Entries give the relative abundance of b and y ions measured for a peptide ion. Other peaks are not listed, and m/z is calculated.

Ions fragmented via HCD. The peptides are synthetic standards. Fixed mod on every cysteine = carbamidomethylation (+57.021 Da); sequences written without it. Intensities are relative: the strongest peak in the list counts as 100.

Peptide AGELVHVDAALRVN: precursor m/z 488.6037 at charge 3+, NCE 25
129.066 21 [b2]
133.061 3 [y1]
258.108 13 [b3]
286.679 2 [y5(2+)]
304.164 1 [b6(2+)]
371.193 4 [b4]
388.230 5 [y3]
411.211 3 [b8(2+)]
446.730 2 [b9(2+)]
497.775 30 [y9(2+)]
501.314 12 [y4]
538.790 2 [b11(2+)]
547.309 28 [y10(2+)]
572.352 7 [y5]
603.851 40 [y11(2+)]
607.320 2 [b6]
616.841 1 [b12(2+)]
643.389 7 [y6]
668.373 51 [y12(2+)]
696.883 100 [y13(2+)]
706.388 1 [b7]
758.416 12 [y7]
821.415 2 [b8]
857.484 8 [y8]
892.452 2 [b9]
994.543 3 [y9]

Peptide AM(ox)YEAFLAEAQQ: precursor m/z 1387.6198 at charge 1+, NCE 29
147.076 9 [y1]
219.080 25 [b2]
275.135 22 [y2]
346.172 16 [y3]
382.143 20 [b3]
475.215 10 [y4]
511.186 60 [b4]
546.252 18 [y5]
582.223 65 [b5]
659.336 27 [y6]
729.291 100 [b6]
806.404 13 [y7]
842.375 95 [b7]
877.441 5 [y8]
913.412 72 [b8]
1042.455 49 [b9]
1113.492 27 [b10]
1169.547 1 [y10]
1241.551 5 [b11]

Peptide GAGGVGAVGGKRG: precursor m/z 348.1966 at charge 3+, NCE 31
129.066 32 [b2]
186.087 5 [b3]
232.140 2 [y2]
237.643 6 [y5(2+)]
243.109 7 [b4]
287.177 18 [y6(2+)]
322.696 10 [y7(2+)]
342.177 11 [b5]
351.206 45 [y8(2+)]
360.235 3 [y3]
400.741 12 [y9(2+)]
417.257 12 [y4]
429.251 8 [y10(2+)]
457.762 20 [y11(2+)]
474.278 100 [y5]
573.347 51 [y6]
644.384 21 [y7]
701.405 68 [y8]
800.474 2 [y9]

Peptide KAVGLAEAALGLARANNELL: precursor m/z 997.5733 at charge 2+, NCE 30
132.102 2 [y1]
200.139 14 [b2]
245.186 5 [y2]
299.208 39 [b3]
356.229 14 [b4]
469.313 57 [b5]
540.350 41 [b6]
669.393 40 [b7]
740.430 38 [b8]
753.941 10 [b16(2+)]
810.963 12 [b17(2+)]
811.467 48 [b9]
829.453 18 [y7]
875.484 65 [b18(2+)]
900.490 31 [y8]
924.551 39 [b10]
932.026 79 [b19(2+)]
981.573 13 [b11]
1013.574 18 [y9]
1070.595 100 [y10]
1094.657 13 [b12]
1165.694 5 [b13]
1183.679 49 [y11]
1254.716 46 [y12]
1321.795 5 [b14]
1325.754 39 [y13]
1454.796 21 [y14]
1525.833 18 [y15]

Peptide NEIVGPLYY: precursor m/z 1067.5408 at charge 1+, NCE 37
182.081 4 [y1]
244.093 100 [b2]
345.145 31 [y2]
357.177 51 [b3]
456.245 1 [b4]
555.281 3 [y4]

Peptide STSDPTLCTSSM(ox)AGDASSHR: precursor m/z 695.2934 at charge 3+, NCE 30
175.119 8 [y1]
189.087 42 [b2]
312.178 3 [y2]
365.167 2 [y7(2+)]
391.146 13 [b4]
399.210 7 [y3]
400.686 2 [y8(2+)]
474.204 6 [y9(2+)]
486.242 12 [y4]
517.720 3 [y10(2+)]
557.279 24 [y5]
561.236 3 [y11(2+)]
611.759 7 [y12(2+)]
672.306 11 [y6]
691.775 24 [y13(2+)]
702.330 4 [b7]
729.327 30 [y7]
748.317 12 [y14(2+)]
798.841 11 [y15(2+)]
800.365 26 [y8]
847.367 100 [y16(2+)]
904.881 9 [y17(2+)]
947.400 3 [y9]
948.397 30 [y18(2+)]
1034.432 9 [y10]
1121.464 11 [y11]
1222.512 10 [y12]
1382.542 13 [y13]

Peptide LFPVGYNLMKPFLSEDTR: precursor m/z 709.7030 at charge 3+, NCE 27
261.160 18 [b2]
276.167 32 [y2]
358.213 3 [b3]
391.194 3 [y3]
482.740 11 [y8(2+)]
546.788 3 [y9(2+)]
607.268 7 [y5]
612.308 1 [y10(2+)]
668.850 1 [y11(2+)]
720.352 5 [y6]
725.872 5 [y12(2+)]
807.403 5 [y13(2+)]
835.914 50 [y14(2+)]
867.421 3 [y7]
885.448 15 [y15(2+)]
904.493 4 [b8]
926.471 1 [b16(2+)]
933.975 100 [y16(2+)]
964.473 30 [y8]
1007.509 1 [y17(2+)]
1092.568 5 [y9]
1223.609 4 [y10]

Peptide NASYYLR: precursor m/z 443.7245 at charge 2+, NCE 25
175.119 7 [y1]
186.087 27 [b2]
273.119 3 [b3]
288.203 7 [y2]
307.668 3 [y4(2+)]
451.266 23 [y3]
614.330 33 [y4]
701.362 100 [y5]
772.399 13 [y6]

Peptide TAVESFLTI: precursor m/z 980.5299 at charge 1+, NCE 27
173.092 12 [b2]
233.150 22 [y2]
272.160 43 [b3]
346.234 9 [y3]
401.203 46 [b4]
488.235 100 [b5]
493.302 9 [y4]
580.334 9 [y5]
635.304 77 [b6]
748.388 66 [b7]
849.435 40 [b8]